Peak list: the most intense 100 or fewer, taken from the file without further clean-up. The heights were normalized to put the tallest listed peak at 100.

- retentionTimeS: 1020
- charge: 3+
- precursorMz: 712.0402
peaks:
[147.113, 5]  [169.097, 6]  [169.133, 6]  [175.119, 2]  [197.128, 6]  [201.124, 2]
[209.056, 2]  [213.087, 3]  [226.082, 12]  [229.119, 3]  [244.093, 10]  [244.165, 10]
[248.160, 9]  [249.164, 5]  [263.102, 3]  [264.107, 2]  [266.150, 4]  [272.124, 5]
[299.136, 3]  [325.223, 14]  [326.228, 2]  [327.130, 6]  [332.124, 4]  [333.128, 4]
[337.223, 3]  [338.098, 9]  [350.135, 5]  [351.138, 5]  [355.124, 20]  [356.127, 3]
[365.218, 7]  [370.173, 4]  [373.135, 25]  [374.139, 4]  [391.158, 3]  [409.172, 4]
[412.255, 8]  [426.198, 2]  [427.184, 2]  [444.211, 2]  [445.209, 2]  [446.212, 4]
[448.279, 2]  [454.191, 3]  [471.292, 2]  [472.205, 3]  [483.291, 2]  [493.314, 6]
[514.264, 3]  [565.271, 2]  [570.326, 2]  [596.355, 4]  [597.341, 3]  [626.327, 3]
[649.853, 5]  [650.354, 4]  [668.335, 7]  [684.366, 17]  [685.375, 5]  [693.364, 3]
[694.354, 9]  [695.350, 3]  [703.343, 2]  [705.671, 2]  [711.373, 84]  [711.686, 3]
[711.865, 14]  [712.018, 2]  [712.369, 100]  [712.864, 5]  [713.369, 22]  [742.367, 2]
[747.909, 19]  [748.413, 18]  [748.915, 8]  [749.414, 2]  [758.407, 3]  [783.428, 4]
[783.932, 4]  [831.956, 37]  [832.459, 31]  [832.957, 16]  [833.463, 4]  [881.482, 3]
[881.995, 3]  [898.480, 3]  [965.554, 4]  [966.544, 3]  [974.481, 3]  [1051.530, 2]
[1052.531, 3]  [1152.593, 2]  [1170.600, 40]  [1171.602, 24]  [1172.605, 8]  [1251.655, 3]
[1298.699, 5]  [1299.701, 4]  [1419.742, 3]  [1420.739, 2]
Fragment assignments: 147.113 (y1 +K), 244.165 (y2 +P), 412.255 (y4 +PA), 483.291 (y5 +A), 570.326 (y6 +S), 758.407 (y8 +ST), 974.481 (y10 +TD), 1170.600 (y12 +PV), 1298.699 (y13 +K), 649.853 (y13(2+)), 747.909 (y15(2+) +PV), 783.428 (y16(2+) +A), 831.956 (y17(2+) +P), 881.482 (y18(2+) +V), 244.093 (b2 +EN), 373.135 (b3 +E), 472.205 (b4 +V), 1152.593 (y12-H2O), 226.082 (b2-H2O), 355.124 (b3-H2O), 454.191 (b4-H2O), 444.211 (a4), 169.097 (internal PA), 169.133 (internal VP-CO), 197.128 (internal VP), 201.124 (internal VT), 229.119 (internal EV), 266.150 (internal PAP), 325.223 (internal PVK), 365.218 (internal VPAP), 493.314 (internal PAPVK), 326.228 (internal PVK isotope), 356.127 (b3-H2O isotope), 374.139 (b3 isotope), 650.354 (y13(2+) isotope), 748.413 (y15(2+) isotope), 748.915 (y15(2+) 2nd isotope), 749.414 (y15(2+) 3rd isotope), 783.932 (y16(2+) isotope), 832.459 (y17(2+) isotope), 832.957 (y17(2+) 2nd isotope), 833.463 (y17(2+) 3rd isotope), 1171.602 (y12 isotope), 1172.605 (y12 2nd isotope), 1299.701 (y13 isotope)
Rank 1: ENEVPAPVKPVTDSTSAPAPK
P(correct): 99%
Elemental formula: C93H152N24O33
Calculated monoisotopic mass: 2133.0954 Da
Precursor error: +1.6 ppm
Explained intensity: 50%
Backbone bonds with an ion: 14 of 20
From protein: Intersectin-1 (ITSN1, Q15811)
Position in protein: 806-826
Protein's organism: Homo sapiens

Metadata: The sample comes from Homo sapiens. Conditions of this sample: run type: fraction series; strain: Hep3B; material: cells; health: hepatocellular carcinoma; method: Q Exactive, data-dependent LC-MS/MS; fraction: fraction 22. Fragmentation used: HCD.